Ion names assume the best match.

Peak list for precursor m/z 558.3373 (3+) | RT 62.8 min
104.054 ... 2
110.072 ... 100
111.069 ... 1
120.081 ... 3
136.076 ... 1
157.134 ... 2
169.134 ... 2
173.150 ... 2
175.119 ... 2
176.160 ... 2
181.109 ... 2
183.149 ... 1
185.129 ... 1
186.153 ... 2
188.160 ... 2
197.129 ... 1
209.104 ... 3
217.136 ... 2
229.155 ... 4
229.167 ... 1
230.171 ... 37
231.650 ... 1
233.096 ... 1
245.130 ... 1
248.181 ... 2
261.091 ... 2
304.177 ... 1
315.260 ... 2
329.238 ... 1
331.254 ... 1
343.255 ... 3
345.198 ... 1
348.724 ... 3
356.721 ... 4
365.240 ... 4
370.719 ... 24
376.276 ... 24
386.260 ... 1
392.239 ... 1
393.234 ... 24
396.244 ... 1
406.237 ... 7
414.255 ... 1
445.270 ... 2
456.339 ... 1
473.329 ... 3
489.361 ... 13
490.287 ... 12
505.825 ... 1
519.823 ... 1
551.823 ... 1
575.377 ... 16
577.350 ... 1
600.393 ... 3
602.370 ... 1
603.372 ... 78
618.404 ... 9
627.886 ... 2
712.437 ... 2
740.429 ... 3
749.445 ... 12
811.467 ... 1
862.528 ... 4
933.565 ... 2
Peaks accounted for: 376.276 is y1; 489.361 is y2; 618.404 is y3; 749.445 is y4; 862.528 is y5; 933.565 is y6; 393.234 is b1; 490.287 is b2; 603.372 is b3; 740.429 is b4; 370.719 is b4(2+); 811.467 is b5; 406.237 is b5(2+); 600.393 is y3-18; 365.240 is a1; 575.377 is a3; 712.437 is a4; 157.134 is internal-AI-28; 181.109 is internal-HA-28; 185.129 is internal-AI; 209.104 is internal-HA; 217.136 is internal-IM-28; 233.096 is internal-ME-28; 245.130 is internal-IM; 261.091 is internal-ME; 104.054 is immonium M; 110.072 is immonium H; 136.076 is immonium Y; 230.171 is cleaved tag
Leading candidate: [+229.1629]-YPLHAIMEIK[+229.1629] (99%)
Elemental formula: C73[13C]8H131N15[15N]2O18S | Calculated mass: 1671.9788 Da | Bonds covered: 9 of 9 | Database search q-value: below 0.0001

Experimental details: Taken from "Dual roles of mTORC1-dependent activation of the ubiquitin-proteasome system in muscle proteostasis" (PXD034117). Organism(s): Mus musculus. Conditions of this sample: material: skeletal muscle. Protease for the digest: trypsin. Run on Q Exactive HF.